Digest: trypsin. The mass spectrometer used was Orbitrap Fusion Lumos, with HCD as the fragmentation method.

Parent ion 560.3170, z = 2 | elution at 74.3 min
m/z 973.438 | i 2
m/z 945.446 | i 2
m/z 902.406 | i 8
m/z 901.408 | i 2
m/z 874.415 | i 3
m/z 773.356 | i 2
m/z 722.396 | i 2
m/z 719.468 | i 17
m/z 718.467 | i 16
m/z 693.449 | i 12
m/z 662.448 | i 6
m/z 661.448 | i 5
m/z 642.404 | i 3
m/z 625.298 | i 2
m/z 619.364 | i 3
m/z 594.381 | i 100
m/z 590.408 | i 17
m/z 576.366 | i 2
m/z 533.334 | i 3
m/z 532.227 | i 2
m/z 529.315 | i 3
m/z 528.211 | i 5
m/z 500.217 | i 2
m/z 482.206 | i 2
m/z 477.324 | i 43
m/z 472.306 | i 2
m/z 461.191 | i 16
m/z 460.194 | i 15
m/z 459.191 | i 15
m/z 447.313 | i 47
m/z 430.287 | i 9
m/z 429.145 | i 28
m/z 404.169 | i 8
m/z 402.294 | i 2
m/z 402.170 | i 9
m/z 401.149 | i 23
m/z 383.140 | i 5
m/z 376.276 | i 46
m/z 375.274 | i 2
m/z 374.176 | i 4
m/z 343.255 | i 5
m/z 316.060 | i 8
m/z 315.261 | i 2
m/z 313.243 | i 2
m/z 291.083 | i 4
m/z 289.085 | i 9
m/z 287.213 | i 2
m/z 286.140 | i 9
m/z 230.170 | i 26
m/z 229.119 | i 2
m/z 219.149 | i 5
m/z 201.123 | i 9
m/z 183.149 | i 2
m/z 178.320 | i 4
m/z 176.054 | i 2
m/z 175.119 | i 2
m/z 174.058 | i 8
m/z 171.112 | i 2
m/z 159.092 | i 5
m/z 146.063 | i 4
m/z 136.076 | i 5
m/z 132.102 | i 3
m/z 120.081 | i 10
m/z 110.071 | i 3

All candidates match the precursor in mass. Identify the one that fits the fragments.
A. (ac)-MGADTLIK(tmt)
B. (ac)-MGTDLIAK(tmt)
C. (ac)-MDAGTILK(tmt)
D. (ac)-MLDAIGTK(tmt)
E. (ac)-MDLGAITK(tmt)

Option E. b and y ions with a match: 2 for A, 3 for B, 3 for C, 5 for D and 9 for E.

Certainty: firm
Assignments: {"a1": 146.063, "b1": 174.058, "intact tag": 230.170, "internal DLG": 286.140, "b2": 289.085, "a3": 374.176, "y1": 376.276, "b3": 402.170, "b4": 459.191, "y2": 477.324, "y3": 590.408, "b6-H2O": 625.298, "y4": 661.448, "y5": 718.467}